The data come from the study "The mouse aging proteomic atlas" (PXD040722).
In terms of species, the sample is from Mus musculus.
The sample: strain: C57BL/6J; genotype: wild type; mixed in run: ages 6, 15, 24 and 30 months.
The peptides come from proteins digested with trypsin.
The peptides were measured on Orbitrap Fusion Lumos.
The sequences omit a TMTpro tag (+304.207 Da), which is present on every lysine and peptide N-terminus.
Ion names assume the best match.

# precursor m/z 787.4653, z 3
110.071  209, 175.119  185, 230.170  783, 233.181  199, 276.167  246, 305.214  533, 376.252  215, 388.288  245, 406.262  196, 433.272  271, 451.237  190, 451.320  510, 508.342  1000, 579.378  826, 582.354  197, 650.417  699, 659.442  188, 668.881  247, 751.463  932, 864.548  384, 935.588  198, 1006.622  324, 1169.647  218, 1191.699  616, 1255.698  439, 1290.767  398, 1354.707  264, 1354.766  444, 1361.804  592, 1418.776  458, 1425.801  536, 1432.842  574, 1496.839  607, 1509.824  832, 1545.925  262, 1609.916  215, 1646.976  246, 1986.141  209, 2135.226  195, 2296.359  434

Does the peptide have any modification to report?
Yes, this peptide has oxidation on M2.

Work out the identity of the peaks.
mz,ion
305.214,cleaved tag
433.272,b1+
451.320,y1+
508.342,y2+
579.378,y3+
650.417,y4+
668.881,b6-H2O++
751.463,y5+
864.548,y6+
935.588,y7+
1006.622,y8+
1191.699,b5-CH4SO+
1255.698,b5+
1290.767,b6-CH4SO+
1354.766,b6+
1361.804,b7-CH4SO+
1425.801,b7+
1432.842,b8-CH4SO+
1496.839,b8+
1545.925,b9-CH4SO+
1609.916,b9+
1646.976,b10-CH4SO+

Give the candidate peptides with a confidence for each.
  QM[Oxidation]KNEVAALTAAGK (confidence 99%)